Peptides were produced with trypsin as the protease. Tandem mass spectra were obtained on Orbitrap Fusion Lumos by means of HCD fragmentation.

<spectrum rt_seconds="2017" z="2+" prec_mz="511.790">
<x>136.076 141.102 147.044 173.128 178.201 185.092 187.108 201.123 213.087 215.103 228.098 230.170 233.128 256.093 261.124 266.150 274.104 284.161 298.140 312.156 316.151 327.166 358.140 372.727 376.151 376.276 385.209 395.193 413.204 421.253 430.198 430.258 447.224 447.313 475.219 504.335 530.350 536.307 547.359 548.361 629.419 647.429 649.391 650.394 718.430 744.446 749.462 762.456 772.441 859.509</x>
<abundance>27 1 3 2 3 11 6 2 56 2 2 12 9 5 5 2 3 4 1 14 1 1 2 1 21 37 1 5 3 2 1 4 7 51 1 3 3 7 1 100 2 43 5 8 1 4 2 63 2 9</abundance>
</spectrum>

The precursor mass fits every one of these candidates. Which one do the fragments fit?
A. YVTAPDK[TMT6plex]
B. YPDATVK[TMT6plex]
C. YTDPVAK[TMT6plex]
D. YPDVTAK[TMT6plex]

Best fit: D
Matched b and y ions by option: 3 for A, 7 for B, 4 for C and 10 for D.

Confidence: 99%
Ion assignments: Y immonium (136.076), int. VT-CO (173.128), int. PD-CO (185.092), int. DV-CO (187.108), int. VT (201.123), int. PD (213.087), int. DV (215.103), tag ion (230.170), a2 (233.128), b2 (261.124), int. DVT-H2O (298.140), int. PDV (312.156), int. DVT (316.151), b3-H2O (358.140), y5-H2O++ (372.727), b3 (376.151), y1 (376.276), int. PDVT (413.204), y6-H2O++ (421.253), y6++ (430.258), a4 (447.224), y2 (447.313), b4 (475.219), y3-H2O (530.350), y3 (548.361), y4-H2O (629.419), y4 (647.429), y5-H2O (744.446), y5 (762.456), y6 (859.509)